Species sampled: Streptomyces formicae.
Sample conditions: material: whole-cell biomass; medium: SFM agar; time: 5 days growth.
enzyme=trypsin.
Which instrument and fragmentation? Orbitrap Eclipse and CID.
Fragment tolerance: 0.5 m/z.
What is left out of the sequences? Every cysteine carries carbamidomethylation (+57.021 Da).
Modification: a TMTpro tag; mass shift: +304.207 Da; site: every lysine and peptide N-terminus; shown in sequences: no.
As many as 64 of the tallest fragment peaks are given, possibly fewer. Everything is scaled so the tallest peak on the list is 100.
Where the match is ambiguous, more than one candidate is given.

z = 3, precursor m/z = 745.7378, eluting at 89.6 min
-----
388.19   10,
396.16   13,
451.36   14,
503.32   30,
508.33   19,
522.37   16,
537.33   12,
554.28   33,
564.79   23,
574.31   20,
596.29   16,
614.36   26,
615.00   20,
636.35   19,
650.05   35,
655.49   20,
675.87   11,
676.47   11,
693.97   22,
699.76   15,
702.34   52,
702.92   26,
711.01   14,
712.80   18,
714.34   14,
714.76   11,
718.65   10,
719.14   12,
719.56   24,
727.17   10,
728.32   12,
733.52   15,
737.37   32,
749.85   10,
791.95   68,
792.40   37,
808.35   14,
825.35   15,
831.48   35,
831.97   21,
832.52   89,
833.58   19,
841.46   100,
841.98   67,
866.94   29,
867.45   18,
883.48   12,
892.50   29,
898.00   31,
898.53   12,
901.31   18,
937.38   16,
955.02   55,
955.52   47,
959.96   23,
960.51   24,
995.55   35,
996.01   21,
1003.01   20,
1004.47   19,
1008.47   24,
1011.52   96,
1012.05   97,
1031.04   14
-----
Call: TDIVVPQAVAEAYADAAAR (high)
Molecular formula: C92[13C]7H160N24[15N]2O32
Precursor mass error: +2.2 ppm
Matched intensity: 33%
Bond coverage: 13 of 18
Taxon: Streptomyces formicae
Neutral mass: 2234.192 Da
Order taken from the database: T1-V4, P6-A8
Annotated peaks: b5 832.52 | y14(2+) 702.34 | b13(2+) 831.48 | b17(2+) 995.55 | b10(2+) 650.05 | y11(2+) 554.28 | y7 737.37 | y5 or b2-18 503.32 | b14(2+) 866.94 | b9(2+) 614.36 | y10 1008.47 | b16(2+) 959.96 | y6 574.31 | b5 iso1 833.58 | y9 937.38 | b4 733.52 | y8 808.35 | b11(2+) 714.34 | b18(2+) 1031.04 | y4 388.19 | b12(2+) 749.85